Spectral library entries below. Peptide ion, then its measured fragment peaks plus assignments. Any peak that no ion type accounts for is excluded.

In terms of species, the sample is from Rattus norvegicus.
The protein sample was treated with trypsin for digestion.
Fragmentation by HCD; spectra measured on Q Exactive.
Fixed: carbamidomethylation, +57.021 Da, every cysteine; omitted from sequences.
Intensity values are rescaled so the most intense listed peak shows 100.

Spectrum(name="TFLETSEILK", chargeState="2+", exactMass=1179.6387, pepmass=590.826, masses=[147.113, 215.139, 221.128, 243.134, 249.123, 260.195, 295.177, 373.281, 690.402, 801.431, 819.445, 932.524], heights=[10, 9, 100, 6, 31, 6, 12, 4, 13, 6, 18, 32], ion=["y1", "internal LE-CO", "a2", "internal LE", "b2", "y2", "y5^2+", "y3", "y6", "y7-H2O", "y7", "y8"])
Estimated confidence: 99%

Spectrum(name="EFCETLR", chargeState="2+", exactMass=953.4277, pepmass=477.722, masses=[158.092, 175.119, 249.124, 259.108, 288.204, 290.082, 389.249, 419.140, 500.286, 518.292, 660.312, 661.298, 678.324], heights=[10, 79, 61, 30, 22, 8, 61, 18, 20, 68, 10, 11, 100], ion=["y1-NH3", "y1", "a2", "b2-H2O", "y2", "internal CE", "y3", "b3-H2O", "y4-H2O", "y4", "y5-H2O", "y5-NH3", "y5"])
Estimated confidence: 99%

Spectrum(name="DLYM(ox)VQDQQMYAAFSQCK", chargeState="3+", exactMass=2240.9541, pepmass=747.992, masses=[147.113, 201.124, 229.117, 307.143, 522.235, 539.214, 638.281, 669.301, 740.339, 811.376, 974.438, 1105.465, 1137.493], heights=[55, 63, 33, 49, 65, 52, 36, 70, 91, 100, 81, 38, 34], ion=["y1", "a2", "b2", "y2", "y4", "b4", "b5", "y5", "y6", "y7", "y8", "y9", "b9"])
Estimated confidence: 99%

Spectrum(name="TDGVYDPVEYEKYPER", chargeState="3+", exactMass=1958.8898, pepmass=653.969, masses=[175.119, 199.072, 217.083, 274.104, 326.172, 401.214, 564.276, 692.371, 794.373, 821.413, 984.477, 1113.515, 1309.650], heights=[100, 42, 47, 47, 46, 72, 81, 46, 49, 58, 100, 86, 85], ion=["y1", "b2-H2O", "b2", "b3", "internal PVE", "y3", "y4", "y5", "y12^2+", "y6", "y7", "y8", "y10"])
Estimated confidence: 99%

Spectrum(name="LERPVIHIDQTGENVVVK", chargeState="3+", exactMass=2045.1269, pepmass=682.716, masses=[147.113, 191.118, 246.181, 345.250, 423.252, 537.310, 708.440, 744.423, 744.895, 801.916, 845.491, 851.449, 1088.555, 1201.645], heights=[72, 81, 50, 18, 49, 31, 100, 24, 19, 62, 64, 36, 61, 22], ion=["y1", "b3-H2O^2+", "y2", "y3", "b7^2+", "b9^2+", "b6", "y7", "b13^2+", "b14^2+", "b7", "b15^2+", "y10", "y11"])
Estimated confidence: 99%